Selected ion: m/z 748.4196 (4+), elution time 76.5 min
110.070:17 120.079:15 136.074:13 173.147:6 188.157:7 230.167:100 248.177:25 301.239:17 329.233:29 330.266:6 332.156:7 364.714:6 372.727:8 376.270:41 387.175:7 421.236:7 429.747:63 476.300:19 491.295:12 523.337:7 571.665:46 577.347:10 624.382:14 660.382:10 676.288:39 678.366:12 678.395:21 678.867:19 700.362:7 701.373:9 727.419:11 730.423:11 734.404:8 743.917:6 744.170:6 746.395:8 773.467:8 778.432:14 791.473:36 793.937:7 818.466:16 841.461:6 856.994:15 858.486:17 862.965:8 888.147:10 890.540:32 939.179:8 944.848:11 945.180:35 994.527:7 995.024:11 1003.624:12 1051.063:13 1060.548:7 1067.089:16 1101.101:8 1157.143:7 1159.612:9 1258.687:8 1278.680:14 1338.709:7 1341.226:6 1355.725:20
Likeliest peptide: [TMT6plex]-VFTTLVLC[Carbamidomethyl]DK[TMT6plex]PVVSDNPRDK[TMT6plex]
Conf.: 99%
Runners-up: n/a
Elemental formula: C125[13C]12H227N30[15N]3O38S; Precursor mass error: -12.9 ppm; Cleavages seen: 16 of 19; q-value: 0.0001; Order taken from the database: C8-D9, S14-D15, P17-R18
Interpreted peaks:
376.270 y1
491.295 y2
372.727 y4^2+
858.486 y5
429.747 y5^2+
1060.548 y7
1159.612 y8
1258.687 y9
1355.725 y10
678.366 y10^2+
856.994 y11^2+
571.665 y11^3+
994.527 y13^2+
1051.063 y14^2+
1157.143 y16^2+
888.147 y19^3+
329.233 b1
476.300 b2
577.347 b3
678.395 b4
791.473 b5
890.540 b6
1003.624 b7
1278.680 b9
818.466 b10^2+
1067.089 b15^2+
727.419 y4-NH3
841.461 y5-NH3
421.236 y5-NH3^2+
1338.709 y10-NH3
660.382 b4-H2O
773.467 b5-H2O
301.239 a1
743.917 parent-H2O^4+
746.395 LC[Carbamidomethyl]DK[TMT6plex] internal
120.079 imm(F)
230.167 tag ion
678.867 y10^2+ iso1
744.170 parent-H2O^4+ iso1
995.024 y13^2+ iso1

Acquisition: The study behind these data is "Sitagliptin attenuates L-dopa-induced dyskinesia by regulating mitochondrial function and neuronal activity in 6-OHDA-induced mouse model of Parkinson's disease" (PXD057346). Organism: Mus musculus. Sample details: run type: fraction series; material: striatum; mixed conditions: vehicle + L-dopa and sitagliptin + L-dopa; fraction: fraction 01. The digestion used trypsin. Instrument = Orbitrap Exploris 240; fragmentation = HCD.